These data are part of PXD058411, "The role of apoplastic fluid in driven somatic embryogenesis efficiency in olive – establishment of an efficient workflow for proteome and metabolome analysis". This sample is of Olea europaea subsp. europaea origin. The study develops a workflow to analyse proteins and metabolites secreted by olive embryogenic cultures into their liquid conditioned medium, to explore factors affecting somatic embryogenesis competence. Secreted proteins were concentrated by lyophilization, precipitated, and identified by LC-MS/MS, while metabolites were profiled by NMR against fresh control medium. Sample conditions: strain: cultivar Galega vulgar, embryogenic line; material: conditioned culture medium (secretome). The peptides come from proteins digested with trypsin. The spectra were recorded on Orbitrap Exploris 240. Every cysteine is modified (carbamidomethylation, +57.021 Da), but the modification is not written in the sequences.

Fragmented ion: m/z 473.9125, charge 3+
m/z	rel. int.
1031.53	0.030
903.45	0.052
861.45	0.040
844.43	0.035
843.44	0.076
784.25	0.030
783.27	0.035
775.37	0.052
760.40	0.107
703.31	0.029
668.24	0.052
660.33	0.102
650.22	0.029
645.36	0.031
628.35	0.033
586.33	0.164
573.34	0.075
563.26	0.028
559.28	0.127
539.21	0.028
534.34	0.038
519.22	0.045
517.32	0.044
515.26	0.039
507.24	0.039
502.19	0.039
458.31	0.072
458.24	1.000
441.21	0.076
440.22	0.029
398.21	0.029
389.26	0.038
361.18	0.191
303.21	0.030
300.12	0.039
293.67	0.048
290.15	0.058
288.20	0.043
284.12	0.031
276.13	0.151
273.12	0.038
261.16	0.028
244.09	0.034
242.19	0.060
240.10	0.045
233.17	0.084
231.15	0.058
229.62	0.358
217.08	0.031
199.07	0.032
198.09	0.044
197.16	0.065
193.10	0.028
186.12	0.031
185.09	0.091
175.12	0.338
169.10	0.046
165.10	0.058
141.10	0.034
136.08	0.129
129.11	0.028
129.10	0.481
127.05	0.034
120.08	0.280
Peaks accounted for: immonium F = 120.08, immonium R = 129.11, internal-PA-28 = 141.10, internal-PA = 169.10, y1 = 175.12, b3-18^2 = 186.12, internal-DT-18 = 199.07, internal-DT = 217.08, y4^2 = 229.62, internal-IF-28 = 233.17, b2 = 242.19, internal-QD = 244.09, internal-IF = 261.16, y2-17 = 273.12, internal-FQ = 276.13, internal-PAD = 284.12, y2 = 290.15, y3 = 361.18, b3 = 389.26, y4-18 = 440.22, y4-17 = 441.21, y4 = 458.24, y9-18^2 = 507.24, b4 = 517.32, internal-FQQD = 519.22, y5 = 559.28, b5-17 = 628.35, y6 = 660.33, b6 = 760.40, b7-18 = 843.44, b7 = 861.45
Suggested sequence: KIFQQDTTPADR [99%]
PTMs: none
Elemental formula: C61H98N18O21
Monoisotopic mass: 1418.7154 Da
Bond coverage: 9 of 11
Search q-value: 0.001
Cleavage: one end was not made by the enzyme
Residues whose order the peaks leave open: K1-I2, Q5-D6